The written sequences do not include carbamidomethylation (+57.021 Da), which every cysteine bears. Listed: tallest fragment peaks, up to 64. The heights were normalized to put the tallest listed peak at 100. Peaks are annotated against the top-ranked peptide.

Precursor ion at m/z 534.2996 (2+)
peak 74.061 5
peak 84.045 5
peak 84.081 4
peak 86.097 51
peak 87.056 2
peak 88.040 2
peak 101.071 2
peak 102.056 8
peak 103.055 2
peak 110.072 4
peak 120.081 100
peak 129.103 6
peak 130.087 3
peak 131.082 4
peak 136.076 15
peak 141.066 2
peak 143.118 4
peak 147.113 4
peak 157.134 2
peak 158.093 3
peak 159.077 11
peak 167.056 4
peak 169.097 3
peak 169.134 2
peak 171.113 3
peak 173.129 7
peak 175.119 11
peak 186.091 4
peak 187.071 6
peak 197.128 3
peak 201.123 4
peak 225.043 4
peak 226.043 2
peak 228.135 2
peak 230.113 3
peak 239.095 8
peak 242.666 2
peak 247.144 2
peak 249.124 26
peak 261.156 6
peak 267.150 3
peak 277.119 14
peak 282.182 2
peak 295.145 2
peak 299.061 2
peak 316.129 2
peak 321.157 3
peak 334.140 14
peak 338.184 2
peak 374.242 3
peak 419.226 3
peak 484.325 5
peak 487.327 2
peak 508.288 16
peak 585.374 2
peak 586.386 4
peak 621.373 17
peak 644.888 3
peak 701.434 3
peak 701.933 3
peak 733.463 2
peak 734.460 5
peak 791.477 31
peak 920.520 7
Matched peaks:
- immonium F, 120.081
- immonium L/I, 86.097
- y7, 791.477
- a2, 249.124
- y5, 621.373
- y4, 508.288
- immonium Y, 136.076
- b3, 334.140
- b2, 277.119
- EG-CO internal, 159.077
- y1, 175.119
- immonium E, 102.056
- y8, 920.520
- EG internal, 187.071
- immonium E-H2O, 84.045
- y6, 734.460
- GL-CO internal, 143.118
- y2-NH3, 321.157
- y1-NH3, 158.093
- GL internal, 171.113
- y2, 338.184
- b3-H2O, 316.129
ID: FEGLLGLYR
Reliability: high, 99%
PTMs: none
Chemical formula: C51H78N12O13
Theoretical neutral mass: 1066.5811 Da
Mass error: +3.3 ppm
Share of listed intensity explained: 72%
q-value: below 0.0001
Precursor neutral mass: 1066.585 Da
Order not shown by the fragments: G6-L7

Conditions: The peptides come from proteins digested with trypsin. Fragment ions were generated by HCD.